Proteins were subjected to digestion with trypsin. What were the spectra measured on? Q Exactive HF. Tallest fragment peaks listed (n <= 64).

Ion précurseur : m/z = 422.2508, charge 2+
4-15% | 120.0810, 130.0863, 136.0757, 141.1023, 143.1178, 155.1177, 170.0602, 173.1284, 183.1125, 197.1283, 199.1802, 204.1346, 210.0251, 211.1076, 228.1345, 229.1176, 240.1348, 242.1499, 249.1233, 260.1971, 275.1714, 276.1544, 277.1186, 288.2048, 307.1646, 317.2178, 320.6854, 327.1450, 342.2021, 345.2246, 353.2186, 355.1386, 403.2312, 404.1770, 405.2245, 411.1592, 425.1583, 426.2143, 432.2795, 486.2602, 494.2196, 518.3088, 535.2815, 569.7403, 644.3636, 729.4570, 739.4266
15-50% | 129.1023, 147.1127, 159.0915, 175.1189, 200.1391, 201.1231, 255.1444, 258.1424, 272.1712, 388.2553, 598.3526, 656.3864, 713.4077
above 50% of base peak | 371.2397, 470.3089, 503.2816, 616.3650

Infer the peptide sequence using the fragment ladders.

Charge 2+ and m/z 422.2508 put the neutral mass of the precursor at 842.487 Da.

Take water plus a proton (19.018) as the start and read the y series from the C-terminus:
y1 147.1127: +128.0949 = K
y2 275.1714: +128.0587 = Q
y3 388.2553: +113.0839 = L/I
y4 503.2816: +115.0263 = D
y5 616.3650: +113.0834 = L/I
y6 729.4570: +113.0920 = L/I
Taking the last y ion from MH+ leaves 114.04 = N

Matched to NLLDIQK, 842.486 Da calc. Caveat: nothing in these steps tells L from I.

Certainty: firm, 99%
Fragment matches:
147.1127 → y1+ +K
275.1714 → y2+ +Q
388.2553 → y3+ +I
503.2816 → y4+ +D
616.3650 → y5+ +L
729.4570 → y6+ +L
228.1345 → b2+ +NL
129.1023 → y1-H2O+
130.0863 → y1-NH3+
258.1424 → y2-NH3+
486.2602 → y4-NH3+
598.3526 → y5-H2O+
211.1076 → b2-NH3+
200.1391 → a2+
342.2021 → LLD internal
Further peaks fit a co-eluting peptide: EGWVVPR (2+, m/z 421.73): y1+ 175.1189, y2+ 272.1712, y3+ 371.2397, y4+ 470.3089, y5+ 656.3864, y6+ 713.4077